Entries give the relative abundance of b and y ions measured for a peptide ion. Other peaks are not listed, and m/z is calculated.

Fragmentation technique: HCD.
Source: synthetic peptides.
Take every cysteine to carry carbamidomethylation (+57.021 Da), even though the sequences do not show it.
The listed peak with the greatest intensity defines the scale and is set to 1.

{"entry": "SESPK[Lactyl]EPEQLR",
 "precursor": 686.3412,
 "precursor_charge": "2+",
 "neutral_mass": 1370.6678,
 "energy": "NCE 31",
 "x": [175.119,217.082,288.203,304.114,386.203,416.262,486.261,534.788,545.304,578.304,599.285,601.283,642.357,730.325,771.400,956.421,971.516,1068.568],
 "rel_int": [0.35,1.00,0.09,0.17,0.12,0.09,0.08,0.11,0.02,0.03,0.01,0.02,0.60,0.02,0.18,0.01,0.06,0.02],
 "ann": ["y1","b2","y2","b3","y6++","y3","y7++","y8++","y4","y9++","b10++","b5","y5","b6","y6","b8","y7","y8"]}

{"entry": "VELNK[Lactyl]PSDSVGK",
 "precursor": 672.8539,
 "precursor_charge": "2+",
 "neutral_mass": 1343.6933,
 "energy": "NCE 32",
 "x": [147.113,204.134,229.118,303.203,342.202,345.177,390.235,445.235,456.245,502.256,505.262,521.756,558.798,592.294,623.320,656.361,689.346,753.414,840.446,889.463,955.473,1003.505,1116.589,1245.632],
 "rel_int": [0.07,0.14,0.62,0.04,0.09,0.01,0.07,0.07,0.06,0.04,0.03,0.01,0.05,0.05,0.01,0.12,1.00,0.01,0.01,0.20,0.01,0.20,0.17,0.02],
 "ann": ["y1","y2","b2","y3","b3","y7++","y4","y8++","b4","y9++","y5","b9++","y10++","y6","y11++","b5","y7","b6","b7","y8","b8","y9","y10","y11"]}

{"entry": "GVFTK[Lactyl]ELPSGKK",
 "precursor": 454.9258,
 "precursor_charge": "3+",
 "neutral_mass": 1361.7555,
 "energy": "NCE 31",
 "x": [147.113,157.097,258.661,275.208,332.229,419.261,479.782,516.274,516.314,530.306,603.840,605.329,629.398,653.374,758.441,958.557,1059.604],
 "rel_int": [0.54,0.88,0.32,0.01,0.12,0.51,0.15,0.85,1.00,0.60,0.66,0.05,0.15,0.02,0.23,0.28,0.08],
 "ann": ["y1","b2","y5++","y2","y3","y4","y8++","b9++","y5","y9++","y10++","b5","y6","y11++","y7","y8","y9"]}

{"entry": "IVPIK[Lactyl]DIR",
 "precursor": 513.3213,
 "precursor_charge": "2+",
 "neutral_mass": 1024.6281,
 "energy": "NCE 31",
 "x": [175.119,213.160,288.203,310.213,358.719,403.230,407.245,456.779,603.346,623.413,716.430,813.483,851.524,912.551],
 "rel_int": [0.09,0.23,0.69,0.01,0.03,0.05,1.00,0.03,0.30,0.01,0.17,0.94,0.01,0.01],
 "ann": ["y1","b2","y2","b3","y5++","y3","y6++","y7++","y4","b5","y5","y6","b7","y7"]}

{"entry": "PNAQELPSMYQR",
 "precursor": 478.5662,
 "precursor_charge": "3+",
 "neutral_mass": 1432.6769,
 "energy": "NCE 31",
 "x": [175.119,212.103,233.624,283.140,299.144,303.178,391.187,411.199,466.241,512.250,540.241,597.281,611.798,653.325,684.313,750.378,781.366,837.410,894.450,968.451,1023.493],
 "rel_int": [0.28,0.28,0.01,0.36,0.03,0.13,0.57,0.38,0.35,0.11,0.83,0.34,0.05,0.34,0.56,0.01,1.00,0.01,0.02,0.01,0.01],
 "ann": ["y1","b2","y3++","b3","y4++","y2","y6++","b4","y3","y8++","b5","y4","y10++","b6","y5","b7","y6","b8","y7","b9","y8"]}

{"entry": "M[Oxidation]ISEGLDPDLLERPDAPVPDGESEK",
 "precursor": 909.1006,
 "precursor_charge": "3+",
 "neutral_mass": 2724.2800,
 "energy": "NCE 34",
 "x": [147.113,261.127,276.155,348.159,363.187,549.251,761.331,762.334,876.444,957.452,982.484,982.985,1028.490,1039.997,1125.050,1189.572,1233.088,1240.569],
 "rel_int": [0.41,0.44,0.10,0.14,0.18,0.32,0.67,0.25,0.28,0.12,1.00,0.96,0.34,0.18,0.21,0.14,0.21,0.19],
 "ann": ["y1","b2","y2","b3","y3","y5","y7","b7","y16++","y9","y18++","b18++","y10","y19++","y21++","y22++","y23++","y12"]}

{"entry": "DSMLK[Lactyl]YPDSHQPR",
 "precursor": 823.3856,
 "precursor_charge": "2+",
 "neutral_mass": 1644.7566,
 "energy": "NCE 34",
 "x": [175.119,203.066,272.172,334.107,400.230,418.704,447.191,624.321,647.307,836.401,999.464,1199.580,1312.664],
 "rel_int": [0.31,0.10,0.14,0.27,0.07,0.08,0.14,0.36,0.07,1.00,0.74,0.41,0.10],
 "ann": ["y1","b2","y2","b3","y3","y7++","b4","y5","b5","y7","y8","y9","y10"]}